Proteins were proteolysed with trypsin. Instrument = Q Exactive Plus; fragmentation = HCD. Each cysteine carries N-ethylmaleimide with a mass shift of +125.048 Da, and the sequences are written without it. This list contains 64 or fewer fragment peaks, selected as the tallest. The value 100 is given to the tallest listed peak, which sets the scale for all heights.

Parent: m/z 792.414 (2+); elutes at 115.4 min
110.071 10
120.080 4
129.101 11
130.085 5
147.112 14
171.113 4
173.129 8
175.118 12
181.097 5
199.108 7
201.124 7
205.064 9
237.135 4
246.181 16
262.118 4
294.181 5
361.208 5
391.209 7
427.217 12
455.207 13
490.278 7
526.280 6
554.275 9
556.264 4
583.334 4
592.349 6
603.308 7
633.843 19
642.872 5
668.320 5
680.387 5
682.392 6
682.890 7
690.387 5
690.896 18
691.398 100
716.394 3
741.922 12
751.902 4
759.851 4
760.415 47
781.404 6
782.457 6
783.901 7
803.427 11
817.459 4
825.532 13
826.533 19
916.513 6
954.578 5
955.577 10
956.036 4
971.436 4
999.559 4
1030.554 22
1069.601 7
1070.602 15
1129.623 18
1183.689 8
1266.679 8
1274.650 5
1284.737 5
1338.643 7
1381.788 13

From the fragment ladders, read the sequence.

With m/z 792.414 and charge 2+, the precursor has a neutral mass of 1582.813 Da.

From a start of water plus a proton (19.018), the y ions read from the C-terminal end:
y1 147.112: +128.094 = K
y2 246.181: +99.069 = V
y3 361.208: +115.027 = D
y5 603.308: +242.100 = possibly N + Q (order not shown)
y6 716.394: +113.086 = L/I
y7 803.427: +87.033 = S
y8 916.513: +113.086 = L/I
y9 1030.554: +114.041 = N
y10 1129.623: +99.069 = V
y11 1266.679: +137.056 = H
MH+ exceeds the last y ion by 317.14, corresponding to a gap that this step does not resolve

b series, reading in from the N-terminus, initial value a proton (1.007):
b2 205.064: +204.057 = possibly G + M(+15.99) (order not shown)
b4 455.207: +250.143 = possibly H + L/I (order not shown)
b5 554.275: +99.068 = V
b6 668.320: +114.045 = N
b7 781.404: +113.084 = L/I
b(n) 1338.643: +557.239 = a gap that this step does not resolve
End of the b ladder to MH+ - H2O: 227.17 = possibly K + V (order not shown)

Between the cleavages of b 205.064 and y 1266.679, by the precursor mass: 113.08 = L/I

These steps get as far as (204.057 Da)LHVNLSL(242.100 Da)DVK, leaving the gaps open. L is written for L/I.

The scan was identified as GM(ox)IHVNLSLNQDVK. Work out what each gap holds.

GM(ox) accounts for the 204.057 gap (calc. 204.057).
NQ accounts for the 242.100 gap (calc. 242.102).
The peptide's calculated mass is 1582.814 Da.

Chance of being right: 99%
Fragment ions:
147.112 y1
246.181 y2
361.208 y3
603.308 y5
716.394 y6
803.427 y7
916.513 y8
1030.554 y9
1129.623 y10
1266.679 y11
633.843 y11++
690.387 y12++
205.064 b2
455.207 b4
554.275 b5
668.320 b6
781.404 b7
391.209 b7++
1338.643 b12
129.101 y1-H2O
130.085 y1-NH3
490.278 b5-CH4SO
1274.650 b12-CH4SO
526.280 a5
760.415 precursor-CH4SO++
783.901 precursor-NH3++
110.071 imm(H)